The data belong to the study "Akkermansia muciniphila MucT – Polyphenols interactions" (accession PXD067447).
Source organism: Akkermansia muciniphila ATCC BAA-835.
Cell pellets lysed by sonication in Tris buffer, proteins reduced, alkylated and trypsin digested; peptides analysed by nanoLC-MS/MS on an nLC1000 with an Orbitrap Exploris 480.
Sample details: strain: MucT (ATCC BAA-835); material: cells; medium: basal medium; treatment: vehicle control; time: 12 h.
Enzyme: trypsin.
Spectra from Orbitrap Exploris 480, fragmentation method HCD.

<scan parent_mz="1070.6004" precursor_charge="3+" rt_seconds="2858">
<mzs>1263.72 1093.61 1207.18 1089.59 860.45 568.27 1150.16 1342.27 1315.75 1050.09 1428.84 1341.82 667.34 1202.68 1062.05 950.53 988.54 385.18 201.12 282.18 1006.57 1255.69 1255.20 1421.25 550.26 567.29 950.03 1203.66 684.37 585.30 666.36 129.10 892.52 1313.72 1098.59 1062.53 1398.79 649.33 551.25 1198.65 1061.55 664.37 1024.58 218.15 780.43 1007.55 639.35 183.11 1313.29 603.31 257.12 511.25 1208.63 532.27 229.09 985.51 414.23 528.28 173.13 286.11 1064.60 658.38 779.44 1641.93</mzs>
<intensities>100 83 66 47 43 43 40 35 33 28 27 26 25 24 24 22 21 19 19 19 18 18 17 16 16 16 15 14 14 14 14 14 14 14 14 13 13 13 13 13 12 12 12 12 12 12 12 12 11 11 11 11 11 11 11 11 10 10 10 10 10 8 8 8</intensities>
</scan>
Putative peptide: VTVNNGVLNLSSLDAANVILITKGSLANAEAK
Reliability: almost certain
Elemental formula: C139H241N39O47 | Calculated mass: 3208.7667 Da | Error: +3.9 ppm | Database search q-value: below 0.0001 | Protein: Outer membrane autotransporter barrel domain protein (Amuc_1537, B2ULH1) | Protein positions: 2107-2138 | Organism: Akkermansia muciniphila | Stretches of unproven order: V1-T2, V3-N4, N17-V18, G24-L26, N28-E30, A31-K32
Fragment ions: y2 = 218.15; y5 = 532.27; y6 = 603.31; y9 = 860.45; y10 = 988.54; y11 = 1089.59; y12 = 1202.68; y13 = 1315.75; y13++ = 658.38; y14 = 1428.84; y16 = 1641.93; y18++ = 892.52; y19++ = 950.03; y20++ = 1006.57; y21++ = 1050.09; y22++ = 1093.61; y23++ = 1150.16; y24++ = 1207.18; y25++ = 1263.72; y28++ = 1398.79; b2 = 201.12; b4 = 414.23; b5 = 528.28; b6 = 585.30; b7 = 684.37; b10 = 1024.58; b12 = 1198.65; y1-H2O = 129.10; y25-NH3++ = 1255.20; b2-H2O = 183.11; b3-H2O = 282.18; b5-NH3 = 511.25; b6-H2O = 567.29; b6-NH3 = 568.27; b7-H2O = 666.36; b7-NH3 = 667.34; b8-H2O = 779.44; b8-NH3 = 780.43; b10-NH3 = 1007.55; a2 = 173.13; p-H2O+++ = 1064.60; int. NN = 229.09; int. AAN = 257.12; int. NNG = 286.11; int. VNNG = 385.18; y19++ isotope = 950.53